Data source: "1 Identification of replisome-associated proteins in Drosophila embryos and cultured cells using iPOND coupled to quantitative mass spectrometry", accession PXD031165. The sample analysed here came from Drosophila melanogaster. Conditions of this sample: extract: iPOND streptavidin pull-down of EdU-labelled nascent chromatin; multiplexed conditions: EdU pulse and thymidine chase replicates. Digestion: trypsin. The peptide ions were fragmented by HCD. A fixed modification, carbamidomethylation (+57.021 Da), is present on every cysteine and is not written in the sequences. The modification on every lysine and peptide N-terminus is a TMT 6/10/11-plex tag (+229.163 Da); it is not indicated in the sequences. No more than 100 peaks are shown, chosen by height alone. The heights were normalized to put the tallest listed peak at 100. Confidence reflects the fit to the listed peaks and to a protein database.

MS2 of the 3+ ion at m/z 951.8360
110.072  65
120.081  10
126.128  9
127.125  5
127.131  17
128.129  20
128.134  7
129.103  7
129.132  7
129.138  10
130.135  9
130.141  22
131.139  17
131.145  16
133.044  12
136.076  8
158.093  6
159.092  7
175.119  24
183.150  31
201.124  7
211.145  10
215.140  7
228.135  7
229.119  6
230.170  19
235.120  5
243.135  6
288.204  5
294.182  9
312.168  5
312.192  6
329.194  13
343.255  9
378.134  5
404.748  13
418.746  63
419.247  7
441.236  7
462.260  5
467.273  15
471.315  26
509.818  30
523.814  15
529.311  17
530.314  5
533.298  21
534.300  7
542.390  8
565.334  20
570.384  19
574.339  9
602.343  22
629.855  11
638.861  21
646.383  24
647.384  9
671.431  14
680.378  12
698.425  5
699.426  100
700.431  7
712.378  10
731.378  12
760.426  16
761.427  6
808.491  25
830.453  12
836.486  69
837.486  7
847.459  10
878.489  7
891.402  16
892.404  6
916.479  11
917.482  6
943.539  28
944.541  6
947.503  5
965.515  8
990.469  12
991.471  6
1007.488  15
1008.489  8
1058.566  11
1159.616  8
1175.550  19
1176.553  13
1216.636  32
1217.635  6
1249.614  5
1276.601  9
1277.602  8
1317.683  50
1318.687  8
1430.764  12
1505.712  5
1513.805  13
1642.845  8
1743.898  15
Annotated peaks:
y1	175.119
y2	288.204
y4	602.343
y5	731.378
y6	830.453
y7	943.539
y8	1058.566
y9	1159.616
y10	1216.636
y11	1317.683
y12	1430.764
b1	343.255
b2	471.315
b3	570.384
b4	699.426
b5	836.486
b5²⁺	418.746
b6²⁺	467.273
b7²⁺	523.814
b8²⁺	574.339
b9²⁺	638.861
b10²⁺	712.378
y1-NH3	158.093
y13-CH4SO	1513.805
y14-CH4SO	1642.845
y15-CH4SO	1743.898
b8-H2O²⁺	565.334
b9-H2O²⁺	629.855
a3	542.390
a4	671.431
a5	808.491
int(PI-CO)	183.150
int(VE-CO)	201.124
int(PI)	211.145
int(IT)	215.140
int(QV)	228.135
int(VE)	229.119
int(HP)	235.120
int(PIT-H2O)	294.182
int(PIT)	312.192
int(TEM[+15.9949])	378.134
int(PITE)	441.236
imm. H	110.072
imm. W	159.092
intact tag	230.170
reporter ion	126.128
reporter ion	127.125
reporter ion	127.131
reporter ion	128.129
reporter ion	128.134
reporter ion	129.132
reporter ion	129.138
reporter ion	130.135
reporter ion	130.141
reporter ion	131.139
reporter ion	131.145
b5²⁺+i	419.247
b4+i	700.431
b5+i	837.486
y7+i	944.541
y10+i	1217.635
y11+i	1318.687
Rank 1: LQVEHPITEM[+15.9949]ITGTDLVEWQIR
ID confidence: 99%
Other candidates: nothing close
Mods: oxidation on M10; Calculated mass: 2852.4945 Da; Precursor error: -2.9 ppm; Explained intensity: 73%; Bonds covered: 20 of 21; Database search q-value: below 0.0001